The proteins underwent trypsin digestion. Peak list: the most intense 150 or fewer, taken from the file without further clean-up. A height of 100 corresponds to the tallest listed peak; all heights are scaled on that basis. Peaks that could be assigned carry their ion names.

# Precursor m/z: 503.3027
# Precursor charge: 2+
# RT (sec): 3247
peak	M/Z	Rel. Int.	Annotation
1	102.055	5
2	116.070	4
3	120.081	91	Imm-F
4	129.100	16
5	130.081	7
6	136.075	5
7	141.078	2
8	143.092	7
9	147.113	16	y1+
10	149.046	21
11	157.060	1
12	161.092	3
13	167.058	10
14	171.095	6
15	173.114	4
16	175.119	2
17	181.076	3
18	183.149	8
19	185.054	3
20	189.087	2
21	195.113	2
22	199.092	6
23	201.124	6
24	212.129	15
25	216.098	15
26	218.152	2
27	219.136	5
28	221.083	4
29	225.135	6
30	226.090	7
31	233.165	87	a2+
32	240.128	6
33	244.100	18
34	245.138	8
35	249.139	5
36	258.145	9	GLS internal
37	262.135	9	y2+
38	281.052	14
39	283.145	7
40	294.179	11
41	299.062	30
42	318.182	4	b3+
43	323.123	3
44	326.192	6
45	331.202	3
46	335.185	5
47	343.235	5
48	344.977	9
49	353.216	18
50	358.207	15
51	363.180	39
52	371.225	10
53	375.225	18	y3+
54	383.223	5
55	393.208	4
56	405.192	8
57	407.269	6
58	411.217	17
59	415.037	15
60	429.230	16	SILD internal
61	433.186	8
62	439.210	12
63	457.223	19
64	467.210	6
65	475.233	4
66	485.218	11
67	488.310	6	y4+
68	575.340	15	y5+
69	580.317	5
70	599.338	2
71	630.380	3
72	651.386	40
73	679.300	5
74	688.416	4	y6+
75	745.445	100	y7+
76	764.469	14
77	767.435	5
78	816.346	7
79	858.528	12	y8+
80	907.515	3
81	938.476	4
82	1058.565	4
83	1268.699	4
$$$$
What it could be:
1. FIGLSILDK | 0.99
PTMs: none | Elemental formula: C48H80N10O13 | Monoisotopic mass: 1004.5906 Da | Precursor error: +0.2 ppm | Share of listed intensity explained: 39% | Bonds covered: 8 of 8 | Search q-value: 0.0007 | Neutral mass: 1004.591 Da | Stretches of unproven order: none